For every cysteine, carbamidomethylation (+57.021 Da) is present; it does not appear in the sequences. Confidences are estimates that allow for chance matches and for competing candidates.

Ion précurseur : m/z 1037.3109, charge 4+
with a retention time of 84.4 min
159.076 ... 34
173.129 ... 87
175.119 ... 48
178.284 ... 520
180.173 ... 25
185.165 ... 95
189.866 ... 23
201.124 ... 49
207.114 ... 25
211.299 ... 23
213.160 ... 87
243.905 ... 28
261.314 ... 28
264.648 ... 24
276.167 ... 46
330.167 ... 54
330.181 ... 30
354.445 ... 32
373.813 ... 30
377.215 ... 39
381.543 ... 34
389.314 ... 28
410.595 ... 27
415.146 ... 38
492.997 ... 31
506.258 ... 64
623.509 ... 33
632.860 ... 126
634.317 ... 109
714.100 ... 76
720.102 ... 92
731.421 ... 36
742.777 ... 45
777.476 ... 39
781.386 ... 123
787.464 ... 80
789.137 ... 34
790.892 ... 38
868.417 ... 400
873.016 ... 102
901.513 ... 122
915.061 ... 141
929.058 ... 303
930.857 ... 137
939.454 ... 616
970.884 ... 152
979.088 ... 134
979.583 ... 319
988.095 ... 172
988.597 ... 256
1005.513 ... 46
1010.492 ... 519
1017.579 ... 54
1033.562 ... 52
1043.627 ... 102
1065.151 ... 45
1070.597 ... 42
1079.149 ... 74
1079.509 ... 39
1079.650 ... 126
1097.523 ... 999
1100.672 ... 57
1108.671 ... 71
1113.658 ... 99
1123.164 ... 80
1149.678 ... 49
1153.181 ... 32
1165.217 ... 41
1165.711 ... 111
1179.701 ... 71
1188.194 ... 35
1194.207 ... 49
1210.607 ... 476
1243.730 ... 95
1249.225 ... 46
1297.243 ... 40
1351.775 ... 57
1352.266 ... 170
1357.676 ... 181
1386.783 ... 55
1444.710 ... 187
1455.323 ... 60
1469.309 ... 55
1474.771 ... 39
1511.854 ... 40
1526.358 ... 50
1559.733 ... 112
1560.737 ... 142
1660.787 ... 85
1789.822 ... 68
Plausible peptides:
#1 VLLEGNRPATGRPVLLGITKASLETDSFLSAASFQETTR	0.99
Mods: none
Intensity explained: 63%
Stretches of unproven order: V1-L2, L3-R12, P13-L15, L16-I18, S22-L23
Fragment assignments:
- y10, 1097.523
- y8, 939.454
- y9, 1010.492
- y11, 1210.607
- y7, 868.417
- b19²⁺, 979.583
- b18²⁺, 929.058
- y13, 1444.710
- y12, 1357.676
- b26²⁺+i, 1352.266
- y14+i, 1560.737
- b21²⁺+i, 1079.650
- b12²⁺, 632.860
- y6, 781.386
- b26³⁺, 901.513
- y14, 1559.733
- y5, 634.317
- b20²⁺, 1043.627
- b22-H2O²⁺, 1113.658
- a2, 185.165
- b24²⁺, 1243.730
- int(SL-CO), 173.129
- b2, 213.160
- y15, 1660.787
- b15²⁺, 787.464
- b21²⁺, 1079.149
- y16, 1789.822
- y4, 506.258
- b26²⁺, 1351.775
- int(SLE), 330.167
- int(SL), 201.124
- y1, 175.119
- y2, 276.167
- y10-H2O, 1079.509
- y3, 377.215
- int(TG), 159.076

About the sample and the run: Experimental condition: organism: Bacillus subtilis; material: purified RNA polymerase complex; genotype: RNAP from helD and rpoE (delta) deletion strain; treatment: none (RNAP alone); extract: unfractionated digest (10%). The peptides result from digestion with trypsin. The peptides were measured on Orbitrap Fusion Lumos.